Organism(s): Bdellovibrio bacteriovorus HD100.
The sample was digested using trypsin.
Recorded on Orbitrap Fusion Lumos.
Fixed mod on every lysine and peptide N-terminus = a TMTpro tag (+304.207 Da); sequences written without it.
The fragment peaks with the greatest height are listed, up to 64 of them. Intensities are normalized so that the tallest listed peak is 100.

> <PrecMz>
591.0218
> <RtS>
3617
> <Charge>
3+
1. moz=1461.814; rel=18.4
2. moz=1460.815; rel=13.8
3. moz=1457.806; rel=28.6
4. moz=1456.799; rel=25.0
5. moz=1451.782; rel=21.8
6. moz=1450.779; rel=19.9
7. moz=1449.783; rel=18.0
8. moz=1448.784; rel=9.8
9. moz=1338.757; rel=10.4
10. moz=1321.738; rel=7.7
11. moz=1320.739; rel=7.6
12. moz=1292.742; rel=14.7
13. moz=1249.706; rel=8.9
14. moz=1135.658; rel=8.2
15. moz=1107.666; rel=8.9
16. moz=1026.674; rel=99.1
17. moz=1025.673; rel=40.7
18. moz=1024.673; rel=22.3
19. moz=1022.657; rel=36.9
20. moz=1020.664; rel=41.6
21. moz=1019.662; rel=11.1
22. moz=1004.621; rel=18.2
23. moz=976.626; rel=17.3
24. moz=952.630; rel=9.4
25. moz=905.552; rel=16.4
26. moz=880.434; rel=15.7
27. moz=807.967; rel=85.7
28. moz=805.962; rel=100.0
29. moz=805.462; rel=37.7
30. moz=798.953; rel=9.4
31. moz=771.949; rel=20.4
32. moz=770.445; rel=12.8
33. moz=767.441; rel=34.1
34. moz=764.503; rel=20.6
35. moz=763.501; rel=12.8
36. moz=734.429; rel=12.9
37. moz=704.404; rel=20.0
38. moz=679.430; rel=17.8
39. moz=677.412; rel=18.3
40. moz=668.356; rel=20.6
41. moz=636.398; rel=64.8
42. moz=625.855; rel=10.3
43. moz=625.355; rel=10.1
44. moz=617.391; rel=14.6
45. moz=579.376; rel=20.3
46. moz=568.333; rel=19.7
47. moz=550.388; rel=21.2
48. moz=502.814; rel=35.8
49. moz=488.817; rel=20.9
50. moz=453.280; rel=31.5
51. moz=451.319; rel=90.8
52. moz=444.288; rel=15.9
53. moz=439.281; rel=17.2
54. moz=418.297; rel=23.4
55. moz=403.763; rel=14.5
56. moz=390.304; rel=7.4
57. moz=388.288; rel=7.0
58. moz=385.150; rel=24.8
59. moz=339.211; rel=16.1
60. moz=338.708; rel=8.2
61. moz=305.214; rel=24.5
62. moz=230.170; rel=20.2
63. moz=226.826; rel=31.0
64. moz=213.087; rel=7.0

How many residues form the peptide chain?
A total of 11 residues.

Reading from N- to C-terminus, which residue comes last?
That is lysine (K).

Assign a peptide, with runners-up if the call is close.
RPYIAVMGGAK (99%)

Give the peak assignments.
| m/z | ion |
|---|---|
| 451.32 | y1 |
| 636.40 | y4 |
| 502.81 | b6²⁺ |
| 767.44 | y5 |
| 453.28 | b5²⁺ |
| 305.21 | tag ion |
| 579.38 | y3 |
| 704.40 | b3-NH3 |
| 568.33 | b7²⁺ |
| 1004.62 | b6 |
| 976.63 | a6 |
| 905.55 | b5 |
| 1292.74 | a10 |
| 625.86 | b9²⁺+i |
| 625.36 | b9²⁺ |
| 1249.71 | b9 |
| 1107.67 | a7 |
| 1135.66 | b7 |
| 1321.74 | b10+i |
| 1320.74 | b10 |

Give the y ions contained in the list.
y1, y3, y4 and y5.

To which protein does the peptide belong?
Phosphoglycerate kinase (pgk, P62410), residues 193 to 203.